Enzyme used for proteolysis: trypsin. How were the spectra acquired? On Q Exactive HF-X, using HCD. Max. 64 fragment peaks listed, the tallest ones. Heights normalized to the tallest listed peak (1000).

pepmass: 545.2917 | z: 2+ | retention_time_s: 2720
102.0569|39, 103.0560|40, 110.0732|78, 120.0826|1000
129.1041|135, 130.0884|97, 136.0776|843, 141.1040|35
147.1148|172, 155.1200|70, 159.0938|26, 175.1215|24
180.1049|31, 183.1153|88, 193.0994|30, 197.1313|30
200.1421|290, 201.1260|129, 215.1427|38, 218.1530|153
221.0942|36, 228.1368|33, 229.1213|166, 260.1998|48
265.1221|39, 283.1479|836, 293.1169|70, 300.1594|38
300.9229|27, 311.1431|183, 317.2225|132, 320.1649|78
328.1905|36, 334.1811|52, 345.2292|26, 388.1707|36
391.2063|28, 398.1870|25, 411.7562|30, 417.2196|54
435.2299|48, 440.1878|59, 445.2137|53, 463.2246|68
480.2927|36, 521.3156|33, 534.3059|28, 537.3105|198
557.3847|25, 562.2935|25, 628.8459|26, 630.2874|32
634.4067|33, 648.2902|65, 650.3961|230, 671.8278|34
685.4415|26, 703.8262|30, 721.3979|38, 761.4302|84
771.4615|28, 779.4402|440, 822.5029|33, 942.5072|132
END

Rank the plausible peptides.
FYELGYVAK
ID confidence: 0.99

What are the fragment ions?
y1: 147.1148
y2: 218.1530
y3: 317.2225
y4: 480.2927
y5: 537.3105
y6: 650.3961
y7: 779.4402
y8: 942.5072
b2: 311.1431
b3: 440.1878
y1-H2O: 129.1041
y1-NH3: 130.0884
y2-H2O: 200.1421
y2-NH3: 201.1260
y7-H2O: 761.4302
a2: 283.1479
internal GY-CO: 193.0994
internal GY: 221.0942
internal YE-CO: 265.1221
internal YE: 293.1169
internal ELG: 300.1594
internal GYV: 320.1649
internal LGY: 334.1811
internal GYVA: 391.2063
internal YELG: 463.2246
imm. E: 102.0569
imm. F: 120.0826
imm. Y: 136.0776